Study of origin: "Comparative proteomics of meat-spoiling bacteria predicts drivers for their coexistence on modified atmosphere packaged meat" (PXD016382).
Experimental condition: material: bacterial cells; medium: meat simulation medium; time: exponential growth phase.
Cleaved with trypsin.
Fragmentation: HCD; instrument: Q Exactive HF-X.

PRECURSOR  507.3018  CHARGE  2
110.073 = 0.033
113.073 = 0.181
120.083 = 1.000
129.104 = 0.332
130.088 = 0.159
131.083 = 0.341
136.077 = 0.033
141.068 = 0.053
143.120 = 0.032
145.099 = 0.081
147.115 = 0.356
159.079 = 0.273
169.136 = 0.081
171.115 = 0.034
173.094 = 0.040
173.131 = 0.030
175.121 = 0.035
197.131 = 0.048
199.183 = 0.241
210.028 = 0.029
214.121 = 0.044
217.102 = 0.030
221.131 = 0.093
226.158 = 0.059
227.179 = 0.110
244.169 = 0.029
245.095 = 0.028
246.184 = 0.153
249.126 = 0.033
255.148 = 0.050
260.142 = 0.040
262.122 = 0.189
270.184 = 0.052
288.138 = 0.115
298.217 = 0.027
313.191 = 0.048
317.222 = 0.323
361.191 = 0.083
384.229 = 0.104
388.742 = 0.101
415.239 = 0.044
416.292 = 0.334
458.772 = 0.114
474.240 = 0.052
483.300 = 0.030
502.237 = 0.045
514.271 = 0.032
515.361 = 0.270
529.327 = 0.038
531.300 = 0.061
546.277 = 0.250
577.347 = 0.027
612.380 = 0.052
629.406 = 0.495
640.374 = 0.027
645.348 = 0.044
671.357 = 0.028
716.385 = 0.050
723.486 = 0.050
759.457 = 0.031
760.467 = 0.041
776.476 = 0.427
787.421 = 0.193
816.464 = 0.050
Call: LLAAVPNGMK
Probability: 0.99
Mods: none | Elemental formula: C45H80N12O12S | Calculated mass: 1012.5739 Da | Matched intensity: 22% | Bond coverage: 5 of 9 | Neutral mass: 1012.589 Da | Residues the ladder does not order: P6-M9
Explained peaks: [(129.10, "y1-18"), (130.09, "y1-17"), (147.12, "y1"), (199.18, "a2"), (227.18, "b2"), (298.22, "b3"), (546.28, "y5"), (645.35, "y6"), (716.39, "y7"), (787.42, "y8")]